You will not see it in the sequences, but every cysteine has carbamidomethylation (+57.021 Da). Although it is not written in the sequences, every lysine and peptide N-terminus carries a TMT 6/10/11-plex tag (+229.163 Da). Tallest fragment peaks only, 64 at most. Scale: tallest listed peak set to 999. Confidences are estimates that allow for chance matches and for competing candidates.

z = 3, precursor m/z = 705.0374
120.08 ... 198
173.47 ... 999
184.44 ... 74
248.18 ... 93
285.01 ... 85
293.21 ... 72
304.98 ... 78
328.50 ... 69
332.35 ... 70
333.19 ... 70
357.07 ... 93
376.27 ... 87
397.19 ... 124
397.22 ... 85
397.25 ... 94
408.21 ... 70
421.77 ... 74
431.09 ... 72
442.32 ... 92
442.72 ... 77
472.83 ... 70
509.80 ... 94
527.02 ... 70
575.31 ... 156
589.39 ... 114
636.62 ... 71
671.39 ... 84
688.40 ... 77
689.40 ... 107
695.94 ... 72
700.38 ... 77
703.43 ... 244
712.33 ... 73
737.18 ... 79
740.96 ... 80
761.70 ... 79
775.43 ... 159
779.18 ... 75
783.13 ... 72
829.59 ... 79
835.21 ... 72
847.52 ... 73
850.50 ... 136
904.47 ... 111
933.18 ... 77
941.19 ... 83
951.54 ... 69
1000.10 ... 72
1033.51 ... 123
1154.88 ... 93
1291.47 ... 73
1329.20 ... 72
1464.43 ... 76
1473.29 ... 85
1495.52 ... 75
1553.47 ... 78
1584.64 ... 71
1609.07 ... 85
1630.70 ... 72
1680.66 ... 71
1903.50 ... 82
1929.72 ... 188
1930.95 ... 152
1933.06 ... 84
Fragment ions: imm(F) 120.08, y_3 333.19, b_2 442.32, y_5 575.31, b_3 589.39, y_6 688.40, b_4 703.43, y_7 775.43, b_5 850.50, y_8 904.47, b_6 951.54, y_9 1033.51
Hits:
  IVFNFTEEESIELASR 0.99
Mods: only the fixed ones
Formula: C92[13C]4H150N21[15N]O31
Monoisotopic mass: 2112.0942 Da
Share of listed intensity explained: 23%
Backbone bonds with an ion: 11 of 15
Organism: Chaetomium thermophilum
Precursor neutral mass: 2112.090 Da
Residues the ladder does not order: I1-V2, E12-L13, A14-R16

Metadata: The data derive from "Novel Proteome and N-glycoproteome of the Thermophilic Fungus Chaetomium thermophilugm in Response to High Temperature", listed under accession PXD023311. Source species: Thermochaetoides thermophila. Enzyme: trypsin. Fragmentation was carried out by HCD, with Q Exactive Plus as the instrument.